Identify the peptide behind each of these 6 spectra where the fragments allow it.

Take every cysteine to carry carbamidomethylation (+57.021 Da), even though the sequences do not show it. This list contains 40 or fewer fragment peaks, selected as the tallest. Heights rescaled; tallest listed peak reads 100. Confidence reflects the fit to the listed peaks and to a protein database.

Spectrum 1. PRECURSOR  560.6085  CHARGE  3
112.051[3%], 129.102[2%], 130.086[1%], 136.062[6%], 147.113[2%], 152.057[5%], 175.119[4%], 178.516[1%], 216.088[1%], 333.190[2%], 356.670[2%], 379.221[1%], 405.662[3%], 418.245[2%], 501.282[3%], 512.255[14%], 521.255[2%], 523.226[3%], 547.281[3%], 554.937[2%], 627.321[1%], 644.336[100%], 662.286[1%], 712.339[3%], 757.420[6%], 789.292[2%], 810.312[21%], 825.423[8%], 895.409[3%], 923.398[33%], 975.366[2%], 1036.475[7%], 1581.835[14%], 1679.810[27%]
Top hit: RS(ph)SLDNGLIPEKDR, weak or RSS(ph)LDNGLIPEKDR, weak
The peaks do not settle the modification site.
Ions assigned (first sequence): 644.336: y5 | 923.398: b8 | 1679.810: prec | 810.312: b7 | 825.423: b8-H3PO4 | 1036.475: b9 | 757.420: y6 | 175.119: y1 | 712.339: b7-H3PO4 | 547.281: y4 | 405.662: b7++ | 895.409: a8 | 418.245: y3 | 356.670: b7-H3PO4++ | 554.937: prec-NH3+++ | 379.221: y6++ | 627.321: y5-NH3

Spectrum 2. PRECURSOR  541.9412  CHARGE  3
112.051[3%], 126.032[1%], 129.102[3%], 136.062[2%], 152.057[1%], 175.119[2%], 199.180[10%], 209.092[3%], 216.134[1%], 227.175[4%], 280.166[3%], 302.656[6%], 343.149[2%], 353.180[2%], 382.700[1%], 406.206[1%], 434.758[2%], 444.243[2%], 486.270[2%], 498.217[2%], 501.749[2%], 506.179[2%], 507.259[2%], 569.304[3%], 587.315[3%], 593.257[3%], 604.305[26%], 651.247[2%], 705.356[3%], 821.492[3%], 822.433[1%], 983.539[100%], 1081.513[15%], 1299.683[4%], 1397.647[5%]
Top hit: LLSKS(ph)PNVTPTSSGR, moderate or LLS(ph)KSPNVTPTSSGR, very weak
The peaks do not settle the modification site.
Ions assigned (first sequence): 604.305: y6 | 199.180: a2 | 302.656: y6++ | 1397.647: y13 | 227.175: b2 | 1299.683: y13-H3PO4 | 705.356: y7 | 821.492: b8-H3PO4 | 353.180: y7++ | 175.119: y1 | 507.259: y5 | 501.749: b9-H2O++ | 406.206: y4

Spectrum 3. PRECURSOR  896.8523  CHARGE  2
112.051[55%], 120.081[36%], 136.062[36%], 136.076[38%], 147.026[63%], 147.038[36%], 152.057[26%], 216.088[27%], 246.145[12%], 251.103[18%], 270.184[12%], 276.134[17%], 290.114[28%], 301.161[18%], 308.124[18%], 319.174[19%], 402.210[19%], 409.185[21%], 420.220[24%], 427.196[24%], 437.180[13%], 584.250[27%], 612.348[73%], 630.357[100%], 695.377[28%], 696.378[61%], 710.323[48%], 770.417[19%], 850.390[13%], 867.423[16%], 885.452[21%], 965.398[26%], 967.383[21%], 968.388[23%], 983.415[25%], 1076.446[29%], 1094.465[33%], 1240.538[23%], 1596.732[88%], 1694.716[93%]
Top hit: YS(ph)GFFQDGTPLTGS(ph)R, very weak or YSGFFQDGT(ph)PLTGS(ph)R, very weak or YS(ph)GFFQDGTPLT(ph)GSR, very weak or YSGFFQDGT(ph)PLT(ph)GSR, very weak
The peaks do not settle the modification site.
Ions assigned (first sequence): 612.348: y6-H3PO4 | 710.323: y6 | 136.076: immonium Y | 120.081: immonium F | 1094.465: y10-NH3 | 290.114: b3-H3PO4 | 584.250: b5-H3PO4 | 965.398: y9-H2O | 983.415: y9 | 1240.538: y11-H2O | 885.452: y9-H3PO4 | 770.417: y8-H3PO4 | 402.210: y4-H3PO4 | 301.161: y3-H3PO4 | 850.390: y8-H2O | 437.180: b4-H3PO4

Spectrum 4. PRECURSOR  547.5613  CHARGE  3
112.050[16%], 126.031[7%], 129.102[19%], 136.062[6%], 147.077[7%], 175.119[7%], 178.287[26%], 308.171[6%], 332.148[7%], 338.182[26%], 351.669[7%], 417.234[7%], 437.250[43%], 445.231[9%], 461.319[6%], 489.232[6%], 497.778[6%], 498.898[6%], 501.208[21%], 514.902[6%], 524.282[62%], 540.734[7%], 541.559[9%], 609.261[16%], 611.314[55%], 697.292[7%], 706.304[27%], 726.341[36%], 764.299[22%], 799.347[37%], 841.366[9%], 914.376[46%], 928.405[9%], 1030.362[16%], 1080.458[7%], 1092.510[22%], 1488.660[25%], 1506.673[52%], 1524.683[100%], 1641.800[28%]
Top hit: IGHHS(ph)TSDDSSVYR, moderate or IGHHST(ph)SDDSSVYR, very weak or IGHHSTS(ph)DDSSVYR, very weak
The peaks do not settle the modification site.
Ions assigned (first sequence): 524.282: y4 | 611.314: y5 | 437.250: y3 | 726.341: y6 | 338.182: y2 | 764.299: y13++ | 1030.362: b9 | 928.405: y8 | 841.366: y7 | 541.559: prec-H2O+++ | 445.231: b4 | 332.148: internal GHH | 417.234: a4 | 175.119: y1 | 351.669: b7-H3PO4++ | 308.171: b3 | 514.902: prec-H3PO4+++

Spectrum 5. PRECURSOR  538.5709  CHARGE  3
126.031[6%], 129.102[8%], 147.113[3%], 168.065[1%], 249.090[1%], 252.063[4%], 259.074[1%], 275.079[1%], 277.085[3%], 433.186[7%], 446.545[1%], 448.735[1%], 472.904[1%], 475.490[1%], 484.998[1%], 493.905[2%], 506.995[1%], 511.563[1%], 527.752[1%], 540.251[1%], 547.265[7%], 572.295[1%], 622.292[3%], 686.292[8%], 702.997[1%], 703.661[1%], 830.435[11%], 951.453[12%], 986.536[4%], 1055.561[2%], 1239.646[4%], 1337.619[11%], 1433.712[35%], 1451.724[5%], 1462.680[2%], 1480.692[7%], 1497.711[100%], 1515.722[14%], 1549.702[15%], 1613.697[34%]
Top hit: RM(ox)EPSS(ph)PGKETGNK, weak or RM(ox)EPS(ph)SPGKETGNK, very weak
The peaks do not settle the modification site.
Ions assigned (first sequence): 1613.697: prec | 830.435: y8 | 686.292: b6-H3PO4 | 129.102: y1-H2O | 433.186: b3 | 147.113: y1

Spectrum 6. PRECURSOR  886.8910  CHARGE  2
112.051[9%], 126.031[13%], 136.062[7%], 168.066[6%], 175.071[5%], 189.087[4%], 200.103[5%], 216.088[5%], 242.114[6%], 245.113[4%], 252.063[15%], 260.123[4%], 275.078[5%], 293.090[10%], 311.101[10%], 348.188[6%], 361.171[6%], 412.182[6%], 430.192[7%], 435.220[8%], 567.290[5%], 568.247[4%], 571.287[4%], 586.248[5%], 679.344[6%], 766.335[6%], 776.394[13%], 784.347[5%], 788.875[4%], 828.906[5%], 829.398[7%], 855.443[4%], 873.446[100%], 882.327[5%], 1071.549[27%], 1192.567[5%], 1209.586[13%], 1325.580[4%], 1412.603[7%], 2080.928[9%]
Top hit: STATSSS(ph)PTPPPFSSNK, strong or STATSS(ph)SPTPPPFSSNK, very weak
The peaks do not settle the modification site.
Calculated monoisotopic mass: 1771.7666 Da
Matched intensity: 57%
Ions assigned (first sequence): 873.446: y8 | 1071.549: y10 | 776.394: y7 | 435.220: y4 | 430.192: b5-H2O | 1412.603: y13 | 348.188: y3 | 242.114: b3-H2O | 679.344: y6 | 361.171: b4 | 882.327: b9-H2O | 175.071: internal SS | 784.347: y15-NH3++ | 189.087: b2 | 1325.580: y12 | 855.443: y8-H2O | 260.123: b3

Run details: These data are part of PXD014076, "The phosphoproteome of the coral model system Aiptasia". Organism of origin: Exaiptasia diaphana. Urea lysis, FASP trypsin/Lys-C digestion, high pH reversed-phase fractionation, TiO2 phosphopeptide enrichment, nanoLC on C18 with Q Exactive HF (DDA) or Orbitrap Fusion Lumos (DIA). For digestion, trypsin was used. Fragments with a clear isotope pattern were recalculated as singly charged ions.